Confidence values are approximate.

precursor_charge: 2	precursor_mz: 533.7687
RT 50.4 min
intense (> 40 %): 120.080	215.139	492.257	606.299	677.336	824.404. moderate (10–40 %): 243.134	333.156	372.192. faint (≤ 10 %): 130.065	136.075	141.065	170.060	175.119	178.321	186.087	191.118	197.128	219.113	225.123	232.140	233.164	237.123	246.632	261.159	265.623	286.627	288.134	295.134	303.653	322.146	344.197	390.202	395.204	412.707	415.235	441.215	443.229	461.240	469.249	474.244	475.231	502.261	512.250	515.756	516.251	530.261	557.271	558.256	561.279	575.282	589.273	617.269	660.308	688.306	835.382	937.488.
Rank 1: ELFANPYGR (confidence 0.99)
Modifications: none; Elemental formula: C49H71N13O14; Monoisotopic mass: 1065.5243 Da; Bonds covered: 8 of 8; Precursor neutral mass: 1065.523 Da; Order not shown by the fragments: none
Fragment ions: 492.257 = y4; 824.404 = y7; 677.336 = y6; 606.299 = y5; 215.139 = a2; 120.080 = imm F; 372.192 = b3-H2O; 243.134 = b2; 333.156 = internal FAN; 225.123 = b2-H2O; 443.229 = b4-H2O; 412.707 = y7(2+); 219.113 = internal FA; 390.202 = b3; 191.118 = internal FA-CO; 232.140 = y2; 303.653 = y5(2+); 395.204 = y3; 246.632 = y4(2+); 589.273 = y5-NH3; 557.271 = b5-H2O; 175.119 = y1; 474.244 = y4-H2O; 660.308 = y6-NH3; 475.231 = y4-NH3; 461.240 = b4; 575.282 = b5; 186.087 = internal AN; 469.249 = y8(2+); 261.159 = internal LF; 233.164 = internal LF-CO; 937.488 = y8; 136.075 = imm Y; 558.256 = b5-NH3

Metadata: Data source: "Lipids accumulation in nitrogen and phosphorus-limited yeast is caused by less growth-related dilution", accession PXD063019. Species listed for the study: Yarrowia lipolytica and Rhodotorula toruloides. Recorded for this sample: strain: IFO0880; material: cells; method: label-free data-dependent acquisition, Orbitrap Fusion Lumos. The proteins underwent trypsin digestion. Tandem mass spectra were obtained by HCD.